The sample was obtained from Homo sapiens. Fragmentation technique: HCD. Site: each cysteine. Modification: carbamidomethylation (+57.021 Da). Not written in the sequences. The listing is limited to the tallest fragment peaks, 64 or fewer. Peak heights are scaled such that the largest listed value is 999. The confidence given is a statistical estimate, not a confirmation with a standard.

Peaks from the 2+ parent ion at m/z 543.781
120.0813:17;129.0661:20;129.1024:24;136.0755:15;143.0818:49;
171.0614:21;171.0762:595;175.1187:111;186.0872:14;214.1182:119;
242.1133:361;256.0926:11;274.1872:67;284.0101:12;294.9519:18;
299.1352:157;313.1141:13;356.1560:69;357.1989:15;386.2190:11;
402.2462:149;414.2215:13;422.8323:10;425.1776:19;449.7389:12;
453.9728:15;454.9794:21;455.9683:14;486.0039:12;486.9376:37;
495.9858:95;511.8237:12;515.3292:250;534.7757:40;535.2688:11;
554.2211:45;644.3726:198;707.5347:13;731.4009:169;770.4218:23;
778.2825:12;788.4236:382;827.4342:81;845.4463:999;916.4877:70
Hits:
#1 (ac)-GAAGGSEIQVR: 0.99
Calculated monoisotopic mass: 1085.5465 Da
Matched intensity: 91%
Protein: Enoyl-CoA hydratase domain-containing protein 2, mitochondrial (ECHDC2, Q86YB7)
Residues: 23-33
Peak assignments:
mz,ion
175.1187,y1
274.1872,y2
402.2462,y3
515.3292,y4
644.3726,y5
731.4009,y6
788.4236,y7
845.4463,y8
916.4877,y9
171.0762,b2
242.1133,b3
299.1352,b4
356.1560,b5
357.1989,y6-H2O 2+
770.4218,y7-H2O
827.4342,y8-H2O
414.2215,y8-H2O 2+
449.7389,y9-H2O 2+
425.1776,b6-H2O
554.2211,b7-H2O
143.0818,a2
214.1182,a3
534.7757,parent-H2O 2+
535.2688,parent-NH3 2+
129.0661,int. AG
186.0872,int. AGG